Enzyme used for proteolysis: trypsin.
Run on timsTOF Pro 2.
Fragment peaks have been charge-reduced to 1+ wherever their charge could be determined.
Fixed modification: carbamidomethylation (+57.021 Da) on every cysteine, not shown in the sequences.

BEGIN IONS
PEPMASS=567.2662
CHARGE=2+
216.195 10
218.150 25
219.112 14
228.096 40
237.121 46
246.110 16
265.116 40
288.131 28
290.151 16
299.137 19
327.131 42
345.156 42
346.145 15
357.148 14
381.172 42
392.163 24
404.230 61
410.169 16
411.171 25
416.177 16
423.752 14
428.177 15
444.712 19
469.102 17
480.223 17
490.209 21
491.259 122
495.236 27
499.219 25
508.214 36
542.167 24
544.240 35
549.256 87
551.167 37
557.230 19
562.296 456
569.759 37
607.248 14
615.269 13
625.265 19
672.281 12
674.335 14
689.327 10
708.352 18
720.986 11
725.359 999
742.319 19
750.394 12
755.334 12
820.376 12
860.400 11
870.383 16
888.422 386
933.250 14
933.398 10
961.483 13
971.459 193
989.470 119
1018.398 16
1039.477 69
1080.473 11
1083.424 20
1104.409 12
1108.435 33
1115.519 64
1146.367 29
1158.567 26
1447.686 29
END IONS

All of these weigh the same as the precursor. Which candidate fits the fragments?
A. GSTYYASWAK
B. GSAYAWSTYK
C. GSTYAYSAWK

Answer: A

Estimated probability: 0.99
Labelled peaks:
m/z 725.359: y6
m/z 562.296: y5
m/z 888.422: y7
m/z 971.459: y8-H2O
m/z 491.259: y4
m/z 989.470: y8
m/z 404.230: y3
m/z 237.121: internal-TY-CO
m/z 327.131: internal-YY
m/z 345.156: internal-ASW
m/z 228.096: b3-H2O
m/z 265.116: internal-TY
m/z 508.214: internal-YASW
m/z 495.236: y8^2
m/z 499.219: internal-TYYA
m/z 218.150: y2
m/z 299.137: internal-YY-CO
m/z 625.265: b6-H2O
m/z 444.712: y7^2
m/z 246.110: b3